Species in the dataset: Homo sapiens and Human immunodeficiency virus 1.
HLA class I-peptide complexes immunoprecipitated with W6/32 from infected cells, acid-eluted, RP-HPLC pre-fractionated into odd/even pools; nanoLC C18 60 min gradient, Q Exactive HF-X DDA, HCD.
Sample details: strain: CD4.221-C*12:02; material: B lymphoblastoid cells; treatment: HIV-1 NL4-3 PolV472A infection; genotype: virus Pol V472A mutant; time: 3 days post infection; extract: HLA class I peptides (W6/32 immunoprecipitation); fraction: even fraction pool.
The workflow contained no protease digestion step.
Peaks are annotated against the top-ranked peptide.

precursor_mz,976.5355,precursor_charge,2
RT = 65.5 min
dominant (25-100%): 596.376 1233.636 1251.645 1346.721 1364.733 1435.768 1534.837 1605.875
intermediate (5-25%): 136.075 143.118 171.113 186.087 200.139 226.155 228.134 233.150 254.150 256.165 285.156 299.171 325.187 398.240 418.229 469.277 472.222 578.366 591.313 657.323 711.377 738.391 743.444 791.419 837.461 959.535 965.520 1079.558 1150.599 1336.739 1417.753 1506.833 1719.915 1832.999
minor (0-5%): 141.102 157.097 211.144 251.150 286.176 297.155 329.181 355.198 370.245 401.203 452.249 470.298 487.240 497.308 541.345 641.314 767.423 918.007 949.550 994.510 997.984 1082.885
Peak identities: 136.075 = Imm-Y, 143.118 = int AV-28, 157.097 = b(2), 171.113 = int AV, 186.087 = int NA, 200.139 = int VQ-28, 228.134 = int VQ, 233.150 = y(2), 256.165 = b(3), 285.156 = int VAN, 286.176 = int ATL, 299.171 = int ANI, 329.181 = y(3)-18, 398.240 = int VANI, 401.203 = y(4)-17, 418.229 = y(4), 738.391 = b(6), 767.423 = y(14)(2+), 837.461 = b(7), 965.520 = b(8), 1079.558 = b(9), 1150.599 = b(10), 1233.636 = b(11)-18, 1251.645 = b(11), 1336.739 = a(12), 1346.721 = b(12)-18, 1364.733 = b(12), 1417.753 = b(13)-18, 1435.768 = b(13), 1506.833 = a(14), 1534.837 = b(14), 1605.875 = b(15), 1719.915 = b(16), 1832.999 = b(17)
Best candidate: GVVYYRVQNATLAVANIT (very high, 99%)
Formula: C88H142N24O26 | Taxon: Homo sapiens | Observed mass: 1951.056 Da | Order taken from the database: G1-V2, Y5-R6